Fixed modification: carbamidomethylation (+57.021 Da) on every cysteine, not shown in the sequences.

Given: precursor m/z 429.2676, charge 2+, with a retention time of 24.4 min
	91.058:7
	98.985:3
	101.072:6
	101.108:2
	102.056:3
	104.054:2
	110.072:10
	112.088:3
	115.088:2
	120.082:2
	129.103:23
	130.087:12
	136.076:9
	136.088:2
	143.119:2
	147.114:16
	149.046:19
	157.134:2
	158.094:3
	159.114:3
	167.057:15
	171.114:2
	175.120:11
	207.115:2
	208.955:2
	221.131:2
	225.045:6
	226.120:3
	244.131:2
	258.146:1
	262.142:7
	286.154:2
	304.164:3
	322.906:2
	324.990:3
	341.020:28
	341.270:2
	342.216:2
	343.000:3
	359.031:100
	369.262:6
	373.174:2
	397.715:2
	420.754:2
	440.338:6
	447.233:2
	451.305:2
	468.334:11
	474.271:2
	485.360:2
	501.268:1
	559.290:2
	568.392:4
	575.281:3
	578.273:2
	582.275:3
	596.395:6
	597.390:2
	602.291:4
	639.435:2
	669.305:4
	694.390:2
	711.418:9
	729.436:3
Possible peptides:
* RLVVQDK | 95%
Elemental formula: C37H68N12O11; Theoretical neutral mass: 856.5131 Da; Precursor mass error: +8.8 ppm; Explained intensity: 29%; Backbone bonds with an ion: 4 of 6; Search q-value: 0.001; From protein: Large ribosomal subunit protein uL18 (RpL5, O76190); Residues: 35-41; Measured neutral mass: 856.521 Da; Residues the ladder does not order: R1-V3
Fragment assignments: immonium Q = 101.07 | immonium K = 101.11 | immonium R-NH3 = 112.09 | y1-H2O = 129.10 | y1-NH3 = 130.09 | y1 = 147.11 | y2-H2O = 244.13 | y2 = 262.14 | a3 = 341.27 | y6-H2O++ = 342.22 | b3 = 369.26 | y3-NH3 = 373.17 | p-NH3++ = 420.75 | a4 = 440.34 | b4-NH3 = 451.31 | b4 = 468.33 | b5 = 596.40 | b6-NH3 = 694.39 | b6 = 711.42

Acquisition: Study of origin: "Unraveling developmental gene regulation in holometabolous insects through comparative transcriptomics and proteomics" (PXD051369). The sample was prepared from Bombyx mori. The peptides result from digestion with trypsin. Measured on Orbitrap Exploris 480 (HCD).